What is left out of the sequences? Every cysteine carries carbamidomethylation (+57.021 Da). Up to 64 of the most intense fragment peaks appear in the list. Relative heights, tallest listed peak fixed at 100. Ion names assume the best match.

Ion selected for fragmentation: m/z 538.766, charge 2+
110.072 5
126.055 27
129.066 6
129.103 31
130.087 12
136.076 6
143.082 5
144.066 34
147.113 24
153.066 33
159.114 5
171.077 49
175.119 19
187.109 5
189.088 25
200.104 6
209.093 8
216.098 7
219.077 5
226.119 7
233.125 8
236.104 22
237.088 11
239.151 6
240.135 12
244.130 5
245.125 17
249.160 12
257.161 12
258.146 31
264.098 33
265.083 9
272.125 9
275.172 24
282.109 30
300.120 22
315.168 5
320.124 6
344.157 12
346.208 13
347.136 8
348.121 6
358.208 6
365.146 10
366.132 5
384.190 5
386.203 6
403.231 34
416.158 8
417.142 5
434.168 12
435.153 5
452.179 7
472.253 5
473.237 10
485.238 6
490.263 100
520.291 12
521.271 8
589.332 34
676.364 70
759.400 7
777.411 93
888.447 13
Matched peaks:
y1 +K 147.113
y2 +Q 275.172
y3 +A 346.208
y4 +G 403.231
y5 +S 490.263
y6 +V 589.332
y7 +S 676.364
y8 +T 777.411
b2 +[Acetyl]-EQ 300.120
y1-H2O 129.103
y1-NH3 130.087
y2-H2O 257.161
y2-NH3 258.146
y4-NH3 386.203
y5-H2O 472.253
y5-NH3 473.237
y8-H2O 759.400
y9-NH3 888.447
b2-H2O 282.109
a1 144.066
a2 272.125
internal-GA 129.066
internal-SV-CO 159.114
internal-TS-H2O 171.077
internal-SV 187.109
internal-TS 189.088
internal-AQ 200.104
internal-SGA 216.098
internal-VSG-H2O 226.119
internal-VSG 244.130
internal-VSGA 315.168
internal-SGAQ 344.157
Match: [Acetyl]-EQTSVSGAQK
Estimated confidence: confident
Next best: n/a
PTMs: acetylation on the N-terminus
Elemental formula: C43H73N13O19
Monoisotopic mass: 1075.5146 Da
Share of listed intensity explained: 68%
Bonds covered: 8 of 9
Source protein: Semenogelin-1 (SEMG1, P04279)
Protein's organism: Homo sapiens
Observed mass: 1075.517 Da

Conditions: Taxonomy: Homo sapiens. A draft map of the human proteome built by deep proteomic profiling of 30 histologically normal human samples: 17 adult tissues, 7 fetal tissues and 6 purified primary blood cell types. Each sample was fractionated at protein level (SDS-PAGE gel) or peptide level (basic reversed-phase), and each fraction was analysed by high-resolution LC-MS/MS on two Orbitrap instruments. Conditions of this sample: clinical group: histologically normal; time: adult; material: prostate; extract: SDS-PAGE gel protein fractionation; method: gel fractionation, LTQ Orbitrap Elite; fraction: 18. Proteins were subjected to digestion with trypsin. The technique used to fragment the peptides was HCD.